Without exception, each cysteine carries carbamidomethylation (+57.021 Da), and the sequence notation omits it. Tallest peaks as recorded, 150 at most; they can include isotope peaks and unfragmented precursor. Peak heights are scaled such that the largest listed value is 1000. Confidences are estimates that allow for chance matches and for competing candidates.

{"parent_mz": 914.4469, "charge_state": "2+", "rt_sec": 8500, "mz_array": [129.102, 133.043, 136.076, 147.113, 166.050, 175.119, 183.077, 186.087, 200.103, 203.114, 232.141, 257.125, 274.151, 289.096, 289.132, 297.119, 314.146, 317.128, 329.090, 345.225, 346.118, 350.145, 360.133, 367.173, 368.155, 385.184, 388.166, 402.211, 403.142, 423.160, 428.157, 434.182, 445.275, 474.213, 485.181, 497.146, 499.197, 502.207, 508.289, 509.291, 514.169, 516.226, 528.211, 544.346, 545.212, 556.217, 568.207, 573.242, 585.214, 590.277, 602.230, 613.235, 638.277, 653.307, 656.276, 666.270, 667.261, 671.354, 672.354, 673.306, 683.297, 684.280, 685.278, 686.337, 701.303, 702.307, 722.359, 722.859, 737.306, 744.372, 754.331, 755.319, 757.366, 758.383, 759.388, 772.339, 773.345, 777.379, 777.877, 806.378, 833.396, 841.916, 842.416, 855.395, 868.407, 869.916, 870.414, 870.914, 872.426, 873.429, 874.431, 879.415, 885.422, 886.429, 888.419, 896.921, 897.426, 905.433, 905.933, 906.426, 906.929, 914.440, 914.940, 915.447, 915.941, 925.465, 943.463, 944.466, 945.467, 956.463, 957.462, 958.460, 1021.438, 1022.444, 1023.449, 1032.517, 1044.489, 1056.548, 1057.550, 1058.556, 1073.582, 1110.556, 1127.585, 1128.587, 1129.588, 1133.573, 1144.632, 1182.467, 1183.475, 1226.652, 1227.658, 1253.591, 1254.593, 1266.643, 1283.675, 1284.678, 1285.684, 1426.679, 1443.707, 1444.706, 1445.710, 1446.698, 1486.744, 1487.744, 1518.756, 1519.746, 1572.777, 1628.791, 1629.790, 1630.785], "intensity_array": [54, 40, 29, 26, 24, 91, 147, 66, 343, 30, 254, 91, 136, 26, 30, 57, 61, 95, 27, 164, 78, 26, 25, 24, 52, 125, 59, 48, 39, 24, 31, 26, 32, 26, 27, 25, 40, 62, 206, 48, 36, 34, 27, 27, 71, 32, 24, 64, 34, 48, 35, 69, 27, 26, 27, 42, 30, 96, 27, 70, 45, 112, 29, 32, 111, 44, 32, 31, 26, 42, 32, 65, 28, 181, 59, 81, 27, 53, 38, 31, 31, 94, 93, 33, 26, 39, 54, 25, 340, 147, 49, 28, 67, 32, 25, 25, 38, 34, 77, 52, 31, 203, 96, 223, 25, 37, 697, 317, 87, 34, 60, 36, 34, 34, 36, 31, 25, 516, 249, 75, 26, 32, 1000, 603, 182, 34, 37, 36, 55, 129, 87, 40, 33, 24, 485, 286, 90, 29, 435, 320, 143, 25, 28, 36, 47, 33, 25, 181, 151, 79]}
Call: AQGQCGVALANSYYLGR
Conf.: 0.99
Precursor mass error: +3.2 ppm
Share of listed intensity explained: 79%
Cleavages seen: 15 of 16
Precursor neutral mass: 1826.879 Da
Stretches of unproven order: A1-Q2
Fragment assignments:
1127.59  y10
943.46  y8
1128.59  y10 isotope
1056.55  y9
1283.68  y12
1443.71  y13
200.10  b2
872.43  y7
1444.71  y13 isotope
944.47  y8 isotope
1284.68  y12 isotope
232.14  y2
1057.55  y9 isotope
508.29  y4
914.44  p^2
1129.59  y10 2nd isotope
758.38  y6
1628.79  y15
345.23  y3
1629.79  y15 isotope
183.08  b2-17
873.43  y7 isotope
1445.71  y13 2nd isotope
1226.65  y11
385.18  b4
684.28  b7-17
701.30  b7
671.35  y5
914.94  p^2 isotope
317.13  int(CGV)
257.13  b3
175.12  y1
1285.68  y12 2nd isotope
1227.66  y11 isotope
945.47  y8 2nd isotope
772.34  b8
1630.79  y15 2nd isotope
346.12  int(GQC)
905.93  p-17^2
1058.56  y9 2nd isotope
545.21  b5
673.31  a7
885.42  b9
186.09  int(QG)
755.32  b8-17
314.15  int(QGQ)
388.17  int(CGVA)
759.39  y6 isotope
870.41  y16-17^2
777.38  y14-18^2
368.16  b4-17
874.43  y7 2nd isotope
509.29  y4 isotope
683.30  b7-18
702.31  b7 isotope
133.04  immonium C(cam)
403.14  int(GQCG)
869.92  y16-18^2
777.88  y14-18^2 isotope
602.23  b6
905.43  p-18^2
585.21  b6-17
956.46  b10
855.40  y7-17
1110.56  y10-17
886.43  b9 isotope
722.36  y13^2
754.33  b8-18
806.38  y15-17^2
722.86  y13^2 isotope
1426.68  y13-17
136.08  immonium Y
685.28  b7-17 isotope
672.35  y5 isotope
528.21  int(NSYY)
773.35  b8 isotope
289.10  int(QC)
868.41  b9-17
870.91  y16-17^2 isotope
367.17  b4-18
1266.64  y12-17

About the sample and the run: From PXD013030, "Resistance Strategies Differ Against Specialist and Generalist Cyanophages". Experimental condition: organism: Synechococcus; treatment: cyanophage infection. The peptides come from proteins digested with trypsin. MS instrument: Q Exactive | fragmentation: HCD.